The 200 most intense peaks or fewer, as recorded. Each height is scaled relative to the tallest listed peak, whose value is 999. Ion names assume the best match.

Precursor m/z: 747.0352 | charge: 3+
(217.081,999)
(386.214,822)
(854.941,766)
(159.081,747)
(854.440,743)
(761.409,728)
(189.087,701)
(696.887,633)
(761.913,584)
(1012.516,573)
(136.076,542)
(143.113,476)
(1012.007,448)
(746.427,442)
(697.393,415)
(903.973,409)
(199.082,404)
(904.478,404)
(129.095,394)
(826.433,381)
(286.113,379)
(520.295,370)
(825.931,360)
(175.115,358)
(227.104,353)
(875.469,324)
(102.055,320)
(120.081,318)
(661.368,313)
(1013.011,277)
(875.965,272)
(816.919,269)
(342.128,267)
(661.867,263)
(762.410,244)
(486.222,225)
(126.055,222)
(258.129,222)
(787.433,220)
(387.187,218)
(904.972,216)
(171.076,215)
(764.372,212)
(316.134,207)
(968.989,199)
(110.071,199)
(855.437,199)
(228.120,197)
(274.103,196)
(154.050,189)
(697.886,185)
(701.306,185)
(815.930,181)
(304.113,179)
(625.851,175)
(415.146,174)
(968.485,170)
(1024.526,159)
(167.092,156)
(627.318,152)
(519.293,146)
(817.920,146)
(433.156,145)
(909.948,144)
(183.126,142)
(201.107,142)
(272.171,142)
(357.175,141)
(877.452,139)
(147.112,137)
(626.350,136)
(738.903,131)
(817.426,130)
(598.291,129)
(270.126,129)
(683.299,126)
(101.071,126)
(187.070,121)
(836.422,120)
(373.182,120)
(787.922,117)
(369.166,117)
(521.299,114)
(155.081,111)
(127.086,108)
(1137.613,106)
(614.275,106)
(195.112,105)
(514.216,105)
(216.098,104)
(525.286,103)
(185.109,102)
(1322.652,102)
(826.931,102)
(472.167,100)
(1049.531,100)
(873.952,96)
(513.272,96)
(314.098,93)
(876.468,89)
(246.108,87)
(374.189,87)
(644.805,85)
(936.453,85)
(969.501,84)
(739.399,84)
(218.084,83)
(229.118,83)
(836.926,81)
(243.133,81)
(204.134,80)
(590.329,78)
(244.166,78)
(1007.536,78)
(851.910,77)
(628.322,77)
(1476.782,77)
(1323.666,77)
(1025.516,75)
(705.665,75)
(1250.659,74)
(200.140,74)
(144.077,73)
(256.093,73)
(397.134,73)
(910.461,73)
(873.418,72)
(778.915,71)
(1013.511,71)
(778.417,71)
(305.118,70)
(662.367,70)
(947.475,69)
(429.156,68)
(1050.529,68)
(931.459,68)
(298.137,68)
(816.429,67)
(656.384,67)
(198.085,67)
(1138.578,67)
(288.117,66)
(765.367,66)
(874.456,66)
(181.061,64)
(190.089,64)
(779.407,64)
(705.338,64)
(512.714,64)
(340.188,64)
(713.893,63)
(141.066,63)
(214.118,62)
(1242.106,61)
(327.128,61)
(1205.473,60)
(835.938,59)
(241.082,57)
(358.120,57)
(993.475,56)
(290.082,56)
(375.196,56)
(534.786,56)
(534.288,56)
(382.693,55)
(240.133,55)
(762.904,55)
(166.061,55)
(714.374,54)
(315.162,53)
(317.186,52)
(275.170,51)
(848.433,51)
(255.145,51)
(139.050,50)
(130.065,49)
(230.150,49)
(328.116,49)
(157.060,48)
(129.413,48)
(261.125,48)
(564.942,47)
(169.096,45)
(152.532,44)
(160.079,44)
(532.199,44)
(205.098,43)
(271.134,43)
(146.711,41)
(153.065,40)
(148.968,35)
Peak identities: 101.071 immonium Q; 102.055 immonium E; 189.087 a2; 190.089 a2 M+1; 214.118 int AAA; 217.081 b2; 218.084 b2 M+1; 255.145 y2-NH3; 272.171 y2; 304.113 b3; 305.118 b3 M+1; 327.128 int PDN; 386.214 y3; 415.146 b4-H2O; 433.156 b4; 514.216 b5-H2O; 590.329 y10++; 598.291 y5; 625.851 y11++; 626.350 y11++ M+1; 661.368 y12++; 661.867 y12++ M+1; 662.367 y12++ M+2; 696.887 y13++; 697.393 y13++ M+1; 761.409 y14++; 761.913 y14++ M+1; 762.410 y14++ M+2; 854.440 y15++; 854.941 y15++ M+1; 855.437 y15++ M+2; 903.973 y16++; 904.478 y16++ M+1; 904.972 y16++ M+2; 1012.007 y18++; 1012.516 y18++ M+1; 1013.011 y18++ M+2; 1013.511 y18++ M+3
Peptide candidates:
#1 SESEVE(cam)EAAAIIAQRPDNPR	75%

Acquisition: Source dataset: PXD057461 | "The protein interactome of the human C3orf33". The biological material was derived from Homo sapiens. Sample details: strain: U2OS; material: cells; genotype: stable expression of 3xFlag-tagged C3orf33; treatment: anti-Flag affinity purification; medium: DMEM high glucose with 10% FBS; extract: anti-Flag bead eluate (3xFlag peptide competition). The peptides come from proteins digested with trypsin. Spectrometer: Q Exactive.